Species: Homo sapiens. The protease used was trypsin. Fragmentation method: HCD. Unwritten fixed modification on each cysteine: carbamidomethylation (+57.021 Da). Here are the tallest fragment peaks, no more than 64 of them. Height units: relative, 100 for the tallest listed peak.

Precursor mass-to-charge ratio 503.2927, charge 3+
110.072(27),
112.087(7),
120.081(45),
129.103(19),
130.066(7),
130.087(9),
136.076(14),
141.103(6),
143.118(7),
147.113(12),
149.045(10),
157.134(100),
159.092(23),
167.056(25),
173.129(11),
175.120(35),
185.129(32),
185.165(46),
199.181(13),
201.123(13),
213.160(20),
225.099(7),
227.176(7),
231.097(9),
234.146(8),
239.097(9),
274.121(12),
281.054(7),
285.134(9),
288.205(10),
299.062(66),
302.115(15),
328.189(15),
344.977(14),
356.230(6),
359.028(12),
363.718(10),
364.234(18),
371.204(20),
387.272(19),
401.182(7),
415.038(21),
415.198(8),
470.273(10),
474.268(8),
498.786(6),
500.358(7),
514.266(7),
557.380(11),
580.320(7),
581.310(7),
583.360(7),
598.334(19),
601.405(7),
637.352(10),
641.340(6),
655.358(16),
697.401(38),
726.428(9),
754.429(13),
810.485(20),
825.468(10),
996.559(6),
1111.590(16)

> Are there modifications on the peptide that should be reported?
No modification to report.

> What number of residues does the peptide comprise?
Peptide length = 13 residues.

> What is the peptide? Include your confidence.
1. AILVDWLVQVHSK, probability 99%

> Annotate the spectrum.
y1 (147.113), y2 (234.146), y3 (371.204), y4 (470.273), y5 (598.334), y6 (697.401), y7 (810.485), y8 (996.559), y8 2+ (498.786), y9 (1111.590), b2 (185.129), y1-H2O (129.103), y1-NH3 (130.087), y5-H2O (580.320), y5-NH3 (581.310), a2 (157.134), int(LVD) (328.189), int(VDW) (401.182), int(DWL) (415.198), int(LVDW) (514.266), immonium H (110.072), immonium W (159.092)

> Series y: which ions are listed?
y1, y2, y3, y4, y5, y6, y7, y8 and y9.

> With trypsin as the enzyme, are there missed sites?
None present.